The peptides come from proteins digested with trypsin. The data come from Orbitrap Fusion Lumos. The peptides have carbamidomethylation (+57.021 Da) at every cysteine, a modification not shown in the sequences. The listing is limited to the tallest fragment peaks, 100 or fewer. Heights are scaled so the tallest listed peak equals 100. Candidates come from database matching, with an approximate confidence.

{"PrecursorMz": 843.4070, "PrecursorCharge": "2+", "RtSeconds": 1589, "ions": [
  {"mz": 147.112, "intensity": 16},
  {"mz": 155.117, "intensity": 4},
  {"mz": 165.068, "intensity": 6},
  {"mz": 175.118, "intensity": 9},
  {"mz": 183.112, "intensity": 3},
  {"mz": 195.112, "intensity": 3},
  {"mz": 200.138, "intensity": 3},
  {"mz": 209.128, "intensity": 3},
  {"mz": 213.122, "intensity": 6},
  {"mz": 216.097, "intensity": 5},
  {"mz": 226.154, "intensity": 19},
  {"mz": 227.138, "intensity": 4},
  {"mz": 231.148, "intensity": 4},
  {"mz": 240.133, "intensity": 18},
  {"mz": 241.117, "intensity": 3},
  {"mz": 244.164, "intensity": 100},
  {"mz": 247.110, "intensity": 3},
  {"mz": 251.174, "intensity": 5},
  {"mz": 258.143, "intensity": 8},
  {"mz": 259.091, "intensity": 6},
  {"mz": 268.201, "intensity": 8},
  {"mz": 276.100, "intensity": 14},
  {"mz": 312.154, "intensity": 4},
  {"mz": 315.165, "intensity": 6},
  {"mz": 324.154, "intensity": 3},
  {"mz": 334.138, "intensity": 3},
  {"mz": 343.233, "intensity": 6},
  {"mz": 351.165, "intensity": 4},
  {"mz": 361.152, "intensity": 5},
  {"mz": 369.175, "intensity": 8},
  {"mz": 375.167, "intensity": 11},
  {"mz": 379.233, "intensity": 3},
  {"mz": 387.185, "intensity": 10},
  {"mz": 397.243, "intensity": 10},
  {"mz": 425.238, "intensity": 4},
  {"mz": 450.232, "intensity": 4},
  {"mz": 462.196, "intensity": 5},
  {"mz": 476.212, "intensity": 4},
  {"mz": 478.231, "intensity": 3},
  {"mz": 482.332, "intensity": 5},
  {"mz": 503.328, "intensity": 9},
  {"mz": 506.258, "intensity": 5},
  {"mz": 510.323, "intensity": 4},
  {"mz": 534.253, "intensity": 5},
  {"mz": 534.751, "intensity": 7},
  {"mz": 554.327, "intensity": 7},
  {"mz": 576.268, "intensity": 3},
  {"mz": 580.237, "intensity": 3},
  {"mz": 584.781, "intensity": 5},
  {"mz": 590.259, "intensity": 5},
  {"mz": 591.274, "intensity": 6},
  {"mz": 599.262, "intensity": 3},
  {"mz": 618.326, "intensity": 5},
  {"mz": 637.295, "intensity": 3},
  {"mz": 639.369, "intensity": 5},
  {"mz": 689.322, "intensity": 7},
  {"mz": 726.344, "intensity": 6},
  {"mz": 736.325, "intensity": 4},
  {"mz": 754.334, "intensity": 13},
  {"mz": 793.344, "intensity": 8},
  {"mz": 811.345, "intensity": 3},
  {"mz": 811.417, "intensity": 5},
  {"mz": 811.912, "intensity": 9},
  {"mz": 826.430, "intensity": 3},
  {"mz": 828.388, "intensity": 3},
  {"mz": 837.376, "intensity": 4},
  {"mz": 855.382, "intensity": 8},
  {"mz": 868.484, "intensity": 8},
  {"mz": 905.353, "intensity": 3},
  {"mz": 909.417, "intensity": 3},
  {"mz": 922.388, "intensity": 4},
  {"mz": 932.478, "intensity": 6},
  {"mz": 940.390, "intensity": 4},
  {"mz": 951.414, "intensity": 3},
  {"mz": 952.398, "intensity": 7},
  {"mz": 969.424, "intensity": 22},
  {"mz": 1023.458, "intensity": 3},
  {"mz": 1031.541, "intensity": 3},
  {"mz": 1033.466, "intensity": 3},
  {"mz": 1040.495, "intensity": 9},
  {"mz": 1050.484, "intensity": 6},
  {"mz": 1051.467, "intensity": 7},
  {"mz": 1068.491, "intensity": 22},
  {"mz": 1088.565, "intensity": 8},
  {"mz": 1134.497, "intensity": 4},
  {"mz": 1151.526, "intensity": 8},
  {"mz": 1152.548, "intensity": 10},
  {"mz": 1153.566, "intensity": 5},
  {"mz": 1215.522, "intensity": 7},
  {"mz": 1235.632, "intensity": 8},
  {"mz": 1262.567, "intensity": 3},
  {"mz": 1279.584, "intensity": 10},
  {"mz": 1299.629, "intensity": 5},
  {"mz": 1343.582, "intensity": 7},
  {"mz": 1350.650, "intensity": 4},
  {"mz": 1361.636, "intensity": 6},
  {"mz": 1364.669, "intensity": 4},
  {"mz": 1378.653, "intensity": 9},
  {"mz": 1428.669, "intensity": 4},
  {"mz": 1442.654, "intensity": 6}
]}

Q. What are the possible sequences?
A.
- KEEFGYTNVM(+15.99)QVPK: 99%

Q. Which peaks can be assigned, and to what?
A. y1 (147.112) | int. TN (216.097) | y2-H2O (226.154) | y2-NH3 (227.138) | b2-H2O (240.133) | b2-NH3 (241.117) | y2 (244.164) | int. VM(+15.99) (247.110) | b2 (258.143) | int. EE (259.091) | int. M(+15.99)Q (276.100) | int. TNV (315.165) | int. EFG (334.138) | y3 (343.233) | int. NVM(+15.99) (361.152) | b3-H2O (369.175) | int. VM(+15.99)Q (375.167) | b3 (387.185) | int. TNVM(+15.99) (462.196) | b8-H2O++ (476.212) | a4 (506.258) | b4 (534.253) | b9++ (534.751) | y5-CH4SO (554.327) | b5 (591.274) | b10-H2O++ (599.262) | y5 (618.326) | a6 (726.344) | b6-H2O (736.325) | b6 (754.334) | b7-H2O (837.376) | b7 (855.382) | y8-CH4SO (868.484) | y8 (932.478) | b8-H2O (951.414) | b8-NH3 (952.398) | b8 (969.424) | y9-CH4SO (1031.541) | a9 (1040.495) | b9-H2O (1050.484) | b9-NH3 (1051.467) | b9 (1068.491) | y10-CH4SO (1088.565) | b10-CH4SO (1151.526) | b10 (1215.522) | y11-CH4SO (1235.632) | b11-CH4SO (1279.584) | y11 (1299.629) | b11 (1343.582) | y12-CH4SO (1364.669) | b12-CH4SO (1378.653) | y12 (1428.669) | b12 (1442.654)